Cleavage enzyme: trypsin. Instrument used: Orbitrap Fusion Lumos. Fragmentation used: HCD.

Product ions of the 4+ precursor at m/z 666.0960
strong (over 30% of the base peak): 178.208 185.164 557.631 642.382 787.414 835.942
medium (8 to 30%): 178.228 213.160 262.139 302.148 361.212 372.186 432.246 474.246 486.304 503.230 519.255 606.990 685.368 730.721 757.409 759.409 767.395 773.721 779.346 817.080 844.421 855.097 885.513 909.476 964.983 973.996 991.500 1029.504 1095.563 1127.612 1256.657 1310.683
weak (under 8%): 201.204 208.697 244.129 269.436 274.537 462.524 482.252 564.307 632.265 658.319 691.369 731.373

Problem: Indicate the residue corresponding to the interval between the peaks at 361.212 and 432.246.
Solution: Difference 71.034, in line with alanine (A) (residue mass 71.037).

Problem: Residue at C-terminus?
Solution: Lysine (K)

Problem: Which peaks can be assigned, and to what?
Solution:
- y2 +DK, 262.139
- y3 +V, 361.212
- y4 +A, 432.246
- y6 +PL, 642.382
- y7 +D, 757.409
- y8 +K, 885.513
- y10 +NQ, 1127.612
- y10 2+, 564.307
- y11 +E, 1256.657
- y12 2+ +L, 685.368
- y14 2+ +GF, 787.414
- y15 2+ +P, 835.942
- y15 3+, 557.631
- y16 2+ +F, 909.476
- y17 2+ +E, 973.996
- y20 3+ +MEK[+114.0429], 817.080
- b2 +VL, 213.160
- b6, 844.421
- b7 +F, 991.500
- y2-H2O, 244.129
- y17-H2O 2+, 964.983
- a2, 185.164
- FPG internal, 302.148
- EK[+114.0429] internal, 372.186
- MEK[+114.0429] internal, 503.230
- K[+114.0429]EF internal, 519.255
- PGFLEN internal, 658.319

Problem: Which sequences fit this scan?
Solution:
#1 VLMEK[+114.0429]EFPGFLENQKDPLAVDK, 99%

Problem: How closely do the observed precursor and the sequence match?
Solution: Theoretical m/z 666.0953; mass error +1.1 ppm.

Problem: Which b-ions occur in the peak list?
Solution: b2, b6 and b7.

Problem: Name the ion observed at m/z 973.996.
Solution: m/z 973.996: y17 2+, the last 17 residues (EFPGFLENQKDPLAVDK), charge 2+.

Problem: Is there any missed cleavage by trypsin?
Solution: The sequence shows 1: after K15.